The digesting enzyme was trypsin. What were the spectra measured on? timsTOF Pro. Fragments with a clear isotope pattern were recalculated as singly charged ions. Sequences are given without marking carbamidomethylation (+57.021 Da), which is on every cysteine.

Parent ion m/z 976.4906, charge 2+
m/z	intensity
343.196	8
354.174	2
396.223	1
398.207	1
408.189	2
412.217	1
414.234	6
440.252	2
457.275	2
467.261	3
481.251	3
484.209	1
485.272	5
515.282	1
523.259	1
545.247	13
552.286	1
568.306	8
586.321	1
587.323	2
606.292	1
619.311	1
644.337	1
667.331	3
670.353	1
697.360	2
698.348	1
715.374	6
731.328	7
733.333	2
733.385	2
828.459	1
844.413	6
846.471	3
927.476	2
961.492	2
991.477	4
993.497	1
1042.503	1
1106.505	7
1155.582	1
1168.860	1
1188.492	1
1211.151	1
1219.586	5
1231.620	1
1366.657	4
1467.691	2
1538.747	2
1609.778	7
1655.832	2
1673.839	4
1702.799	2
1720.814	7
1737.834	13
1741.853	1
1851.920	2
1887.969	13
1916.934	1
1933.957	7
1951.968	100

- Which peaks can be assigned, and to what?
  m/z 343.196: b3
m/z 396.223: b4-H2O
m/z 408.189: y3
m/z 414.234: b4
m/z 457.275: a5
m/z 467.261: b5-H2O
m/z 481.251: y4-CH4SO
m/z 485.272: b5
m/z 545.247: y4
m/z 568.306: b6-H2O
m/z 586.321: b6
m/z 667.331: y5-CH4SO
m/z 715.374: b7-H2O
m/z 731.328: y5
m/z 733.385: b7
m/z 828.459: b8-H2O
m/z 844.413: y6
m/z 846.471: b8
m/z 927.476: y7-CH4SO
m/z 961.492: b9
m/z 991.477: y7
m/z 1042.503: y8-CH4SO
m/z 1106.505: y8
m/z 1219.586: y9
m/z 1366.657: y10
m/z 1467.691: y11
m/z 1538.747: y12
m/z 1609.778: y13
m/z 1673.839: y14-CH4SO
m/z 1720.814: y14-NH3
m/z 1737.834: y14
m/z 1741.853: b15-CH4SO
m/z 1951.968: p

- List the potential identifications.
  TLQAATFLDFLWHNM[Oxidation]K [0.99]

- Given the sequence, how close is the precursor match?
  A theoretical m/z of 976.4904 puts the error at +0.2 ppm.